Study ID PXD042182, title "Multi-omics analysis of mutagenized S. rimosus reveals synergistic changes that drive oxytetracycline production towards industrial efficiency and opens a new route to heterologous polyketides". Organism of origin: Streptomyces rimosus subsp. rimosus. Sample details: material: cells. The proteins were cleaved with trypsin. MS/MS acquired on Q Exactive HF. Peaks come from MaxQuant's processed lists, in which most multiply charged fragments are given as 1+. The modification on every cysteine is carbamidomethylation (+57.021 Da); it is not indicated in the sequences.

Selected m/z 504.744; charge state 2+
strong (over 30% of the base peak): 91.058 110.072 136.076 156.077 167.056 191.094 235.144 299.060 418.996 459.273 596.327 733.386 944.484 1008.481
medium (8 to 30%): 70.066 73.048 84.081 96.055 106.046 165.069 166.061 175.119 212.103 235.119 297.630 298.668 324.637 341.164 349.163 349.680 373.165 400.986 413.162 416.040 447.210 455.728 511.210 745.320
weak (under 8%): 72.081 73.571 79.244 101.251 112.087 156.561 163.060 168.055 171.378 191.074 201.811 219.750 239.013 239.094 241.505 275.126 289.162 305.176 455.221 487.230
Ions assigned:
* 175.119 = y1
* 289.162 = y3
* 459.273 = y5
* 596.327 = y6
* 298.668 = y6^2
* 733.386 = y7
* 413.162 = b3
* 212.103 = b2-64
* 349.163 = b3-64
* 1008.481 = prec
* 110.072 = imm. H
* 112.087 = imm. R-17
Match: M[Oxidation]QHHGLGGR [0.99]
Mods: oxidation on M1; Theoretical neutral mass: 1007.4719 Da; Intensity explained: 37%; Cleavages seen: 5 of 8; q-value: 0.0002; Protein: Acetyltransferase (SRIMR7_33955, A0ABY3ZAI7); Protein positions: 91-99; Neutral mass: 1007.473 Da; Order taken from the database: M1-Q2, G5-L6